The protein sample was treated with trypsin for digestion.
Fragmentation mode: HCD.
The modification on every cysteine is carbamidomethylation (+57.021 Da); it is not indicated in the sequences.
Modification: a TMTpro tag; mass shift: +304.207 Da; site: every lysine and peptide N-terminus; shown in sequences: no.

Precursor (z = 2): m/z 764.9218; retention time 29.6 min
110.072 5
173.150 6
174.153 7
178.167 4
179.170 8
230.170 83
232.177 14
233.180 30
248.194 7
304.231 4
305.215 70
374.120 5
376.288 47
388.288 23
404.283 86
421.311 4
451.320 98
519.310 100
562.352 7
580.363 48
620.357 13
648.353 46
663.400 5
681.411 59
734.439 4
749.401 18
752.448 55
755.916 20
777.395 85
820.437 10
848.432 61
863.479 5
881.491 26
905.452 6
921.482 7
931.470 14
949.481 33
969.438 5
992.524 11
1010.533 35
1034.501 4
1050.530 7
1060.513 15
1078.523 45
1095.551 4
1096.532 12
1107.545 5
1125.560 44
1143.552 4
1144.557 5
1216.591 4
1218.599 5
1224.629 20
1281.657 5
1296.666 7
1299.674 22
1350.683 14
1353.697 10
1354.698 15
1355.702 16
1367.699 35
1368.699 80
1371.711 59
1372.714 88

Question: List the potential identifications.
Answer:
1. VDEEATEK (confidence 0.99)

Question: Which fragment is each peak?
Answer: 519.31 is b2; 451.32 is y1; 404.28 is b1; 777.40 is b4; 305.22 is intact tag; 848.43 is b5; 681.41 is y3; 752.45 is y4; 580.36 is y2; 376.29 is a1; 648.35 is b3; 1078.52 is b7; 1125.56 is y7; 1010.53 is y6; 949.48 is b6; 881.49 is y5; 755.92 is p-H2O++; 749.40 is a4; 1060.51 is b7-H2O; 931.47 is b6-H2O; 620.36 is a3; 992.52 is y6-H2O; 820.44 is a5; 562.35 is y2-H2O; 1050.53 is a7; 921.48 is a6; 663.40 is y3-H2O; 863.48 is y5-H2O; 374.12 is DEE internal; 1107.55 is y7-H2O; 734.44 is y4-H2O

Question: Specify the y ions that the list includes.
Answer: y1, y2, y3, y4, y5, y6 and y7.

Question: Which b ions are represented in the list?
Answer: b1, b2, b3, b4, b5, b6 and b7.

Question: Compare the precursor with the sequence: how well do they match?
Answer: That is an error of +0.8 ppm, since the calculated m/z is 764.9212.

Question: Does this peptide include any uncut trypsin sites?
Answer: No site was missed.